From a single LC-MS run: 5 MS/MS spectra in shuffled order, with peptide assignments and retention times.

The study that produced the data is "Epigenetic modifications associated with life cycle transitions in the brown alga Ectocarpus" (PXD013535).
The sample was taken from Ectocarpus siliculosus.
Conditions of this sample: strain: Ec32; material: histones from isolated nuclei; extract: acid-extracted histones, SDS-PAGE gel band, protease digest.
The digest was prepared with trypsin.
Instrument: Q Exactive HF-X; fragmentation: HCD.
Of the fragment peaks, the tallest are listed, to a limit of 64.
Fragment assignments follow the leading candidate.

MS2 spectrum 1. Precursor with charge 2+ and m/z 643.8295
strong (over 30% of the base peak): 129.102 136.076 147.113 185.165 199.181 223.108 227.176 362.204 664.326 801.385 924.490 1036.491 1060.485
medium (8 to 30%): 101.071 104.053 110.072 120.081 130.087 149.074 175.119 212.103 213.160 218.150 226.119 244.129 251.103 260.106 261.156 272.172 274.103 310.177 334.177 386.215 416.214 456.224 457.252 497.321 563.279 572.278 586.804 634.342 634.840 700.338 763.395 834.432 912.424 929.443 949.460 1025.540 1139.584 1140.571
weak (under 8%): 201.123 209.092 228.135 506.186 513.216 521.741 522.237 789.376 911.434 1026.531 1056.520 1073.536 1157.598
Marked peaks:
y1	175.119
y2	272.172
y3	386.215
y4	457.252
y5	572.278
y6	700.338
y7	801.385
y8	929.443
y9	1060.485
b2	227.176
y8-H2O	911.434
y8-NH3	912.424
y8-H2O^2	456.224
y9-H2O^2	521.741
y9-NH3^2	522.237
a2	199.181
imm(Q)	101.071
imm(M)	104.053
Rank 1: LIMQTQDANPR
Confidence: confident
Recorded at 36.2 min

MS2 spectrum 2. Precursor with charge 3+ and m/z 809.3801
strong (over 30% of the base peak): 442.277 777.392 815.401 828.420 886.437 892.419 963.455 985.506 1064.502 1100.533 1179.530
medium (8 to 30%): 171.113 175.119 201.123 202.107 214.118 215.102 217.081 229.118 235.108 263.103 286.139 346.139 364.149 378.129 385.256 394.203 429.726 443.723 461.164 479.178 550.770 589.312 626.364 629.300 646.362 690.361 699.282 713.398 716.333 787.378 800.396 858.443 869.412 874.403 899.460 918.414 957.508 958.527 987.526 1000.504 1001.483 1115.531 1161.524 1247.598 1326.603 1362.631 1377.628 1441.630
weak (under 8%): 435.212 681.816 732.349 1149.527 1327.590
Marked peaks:
y1	175.119
y3	385.256
y4	442.277
y5	589.312
y6	690.361
y7	777.392
y8	892.419
y9	963.455
y10	1064.502
y11	1179.530
y12	1326.603
y13	1441.630
b2	214.118
b6	629.300
b7	716.333
b8	815.401
b9	886.437
b9^2	443.723
b10	985.506
b11	1100.533
b11^2	550.770
b12	1247.598
b13	1362.631
b13^2	681.816
b14^2	732.349
y6-CH4SO	626.364
y7-CH4SO	713.398
y8-CH4SO	828.420
y8-H2O	874.403
y9-CH4SO	899.460
y10-CH4SO	1000.504
y11-CH4SO	1115.531
y11-H2O	1161.524
y13-CH4SO	1377.628
b9-NH3	869.412
b9-NH3^2	435.212
a9	858.443
a10	957.508
int. VA	171.113
int. VD	215.102
int. DT	217.081
int. DF-CO	235.108
int. DF	263.103
int. AVD	286.139
int. FDT-H2O	346.139
int. FDT	364.149
int. DFD	378.129
int. DFDT	479.178
Rank 1: VNSGRDSVAVDFDTADSTM[Oxidation]GPLR
Confidence: confident
Recorded at 57.0 min

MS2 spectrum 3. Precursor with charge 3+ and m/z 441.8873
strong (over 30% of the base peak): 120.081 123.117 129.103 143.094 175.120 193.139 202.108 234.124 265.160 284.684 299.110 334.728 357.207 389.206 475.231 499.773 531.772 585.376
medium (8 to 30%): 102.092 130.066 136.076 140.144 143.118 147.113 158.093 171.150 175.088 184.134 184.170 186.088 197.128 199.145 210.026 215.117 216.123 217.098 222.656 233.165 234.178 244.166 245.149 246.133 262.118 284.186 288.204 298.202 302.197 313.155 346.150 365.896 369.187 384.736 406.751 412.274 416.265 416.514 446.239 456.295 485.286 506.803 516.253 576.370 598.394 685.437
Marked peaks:
y1	175.120
y3^2	222.656
y6^2	389.206
y8^2	475.231
y9^2	531.772
b2	262.118
y1-NH3	158.093
y6-CH4SO^2	357.207
y9-CH4SO^2	499.773
a2	234.124
imm(F)	120.081
Rank 1: NFIGDAM[Oxidation]DIRR
Confidence: confident
Recorded at 42.2 min

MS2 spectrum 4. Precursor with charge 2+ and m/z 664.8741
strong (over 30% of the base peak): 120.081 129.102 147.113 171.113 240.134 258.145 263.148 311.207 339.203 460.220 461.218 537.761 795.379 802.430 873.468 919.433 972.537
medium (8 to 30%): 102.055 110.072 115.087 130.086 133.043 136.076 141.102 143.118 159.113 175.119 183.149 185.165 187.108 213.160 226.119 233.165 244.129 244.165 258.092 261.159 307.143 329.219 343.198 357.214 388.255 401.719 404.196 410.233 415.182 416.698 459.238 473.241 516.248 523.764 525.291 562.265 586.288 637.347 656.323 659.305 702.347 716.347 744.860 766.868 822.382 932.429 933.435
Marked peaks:
y1	147.113
y3	388.255
y7	802.430
y7^2	401.719
y8	873.468
y9	972.537
b2	171.113
b3	258.145
b4	357.214
y1-H2O	129.102
y1-NH3	130.086
b3-H2O	240.134
b4-H2O	339.203
a2	143.118
a4	329.219
int. GSV-H2O	226.119
int. GSV	244.129
int. GSVV	343.198
int. PTTD	415.182
int. PTTDLQ	656.323
Rank 1: LGSVVAPTTDLQK
Confidence: confident
Recorded at 48.5 min

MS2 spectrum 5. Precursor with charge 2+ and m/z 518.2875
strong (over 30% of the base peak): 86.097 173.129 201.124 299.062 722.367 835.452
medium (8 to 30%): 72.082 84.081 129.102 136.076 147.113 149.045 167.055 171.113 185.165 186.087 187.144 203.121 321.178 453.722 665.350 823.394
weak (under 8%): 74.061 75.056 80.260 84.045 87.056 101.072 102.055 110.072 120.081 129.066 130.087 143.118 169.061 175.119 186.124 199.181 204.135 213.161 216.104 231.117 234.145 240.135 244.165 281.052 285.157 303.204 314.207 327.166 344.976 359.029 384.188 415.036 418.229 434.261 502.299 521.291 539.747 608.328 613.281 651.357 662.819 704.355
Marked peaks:
y1	147.113
y2	234.145
y3	321.178
y4	434.261
y5	521.291
y6	608.328
y7	665.350
y8	722.367
y9	835.452
y9^2	418.229
b2	201.124
b3	314.207
y1-H2O	129.102
y1-NH3	130.087
y8-H2O	704.355
a2	173.129
int. IG-CO	143.118
int. IG	171.113
imm(K-NH3)	84.081
imm(L/I)	86.097
Rank 1: SLIGGSSLSSK
Confidence: confident
Recorded at 39.0 min